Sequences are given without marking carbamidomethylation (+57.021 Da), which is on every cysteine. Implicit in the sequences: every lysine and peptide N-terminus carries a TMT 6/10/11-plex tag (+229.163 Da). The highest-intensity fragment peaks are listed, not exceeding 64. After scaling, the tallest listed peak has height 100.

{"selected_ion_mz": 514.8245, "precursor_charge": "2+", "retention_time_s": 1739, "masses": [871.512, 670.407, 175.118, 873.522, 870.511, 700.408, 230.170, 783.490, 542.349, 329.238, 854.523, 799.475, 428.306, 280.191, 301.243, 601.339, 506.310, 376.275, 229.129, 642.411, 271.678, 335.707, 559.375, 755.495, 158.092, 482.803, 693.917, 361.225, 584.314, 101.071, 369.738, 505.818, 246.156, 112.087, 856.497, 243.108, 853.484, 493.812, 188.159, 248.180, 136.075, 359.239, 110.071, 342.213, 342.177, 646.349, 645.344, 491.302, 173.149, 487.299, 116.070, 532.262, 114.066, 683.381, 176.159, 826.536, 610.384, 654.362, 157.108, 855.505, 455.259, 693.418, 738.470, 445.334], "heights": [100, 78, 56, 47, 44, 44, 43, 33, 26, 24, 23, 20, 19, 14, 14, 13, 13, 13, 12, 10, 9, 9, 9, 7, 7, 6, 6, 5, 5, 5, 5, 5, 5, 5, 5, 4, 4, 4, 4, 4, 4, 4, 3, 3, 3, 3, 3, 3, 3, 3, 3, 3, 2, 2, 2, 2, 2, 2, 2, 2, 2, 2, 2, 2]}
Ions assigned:
101.071: immonium Q
112.087: immonium R-NH3
157.108: y1-H2O
158.092: y1-NH3
175.118: y1
229.129: y2-NH3
230.170: intact tag
243.108: int NQ
246.156: y2
301.243: a1
329.238: b1
342.177: int VNQ
342.213: y3-NH3
359.239: y3
428.306: b2
455.259: int VNQI
487.299: y4
505.818: p-H2O(2+)
506.310: p-NH3(2+)
542.349: b3
584.314: y5-NH3
601.339: y5
642.411: a4
670.407: b4
683.381: y6-NH3
700.408: y6
755.495: a5
783.490: b5
826.536: a6
854.523: b6
Top hit: VVNQIAR
Assignment confidence: 0.99
Also possible: none
Theoretical neutral mass: 1027.6341 Da | Precursor error: +0.3 ppm | Share of listed intensity explained: 58% | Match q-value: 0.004 | Source protein: Spectrin beta chain (SPTBN1, A0ABI7VQT8) | Observed mass: 1027.634 Da | Specificity: one end was not made by the enzyme | Order taken from the database: none

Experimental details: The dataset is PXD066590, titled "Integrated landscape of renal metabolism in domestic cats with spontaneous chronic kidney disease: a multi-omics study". The sample derives from Felis catus. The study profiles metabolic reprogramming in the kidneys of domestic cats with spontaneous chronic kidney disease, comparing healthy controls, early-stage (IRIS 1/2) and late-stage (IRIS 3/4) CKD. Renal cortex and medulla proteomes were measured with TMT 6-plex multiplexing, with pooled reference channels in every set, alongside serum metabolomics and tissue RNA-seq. Proteolysis was carried out with trypsin. What were the spectra measured on? Orbitrap Fusion Lumos.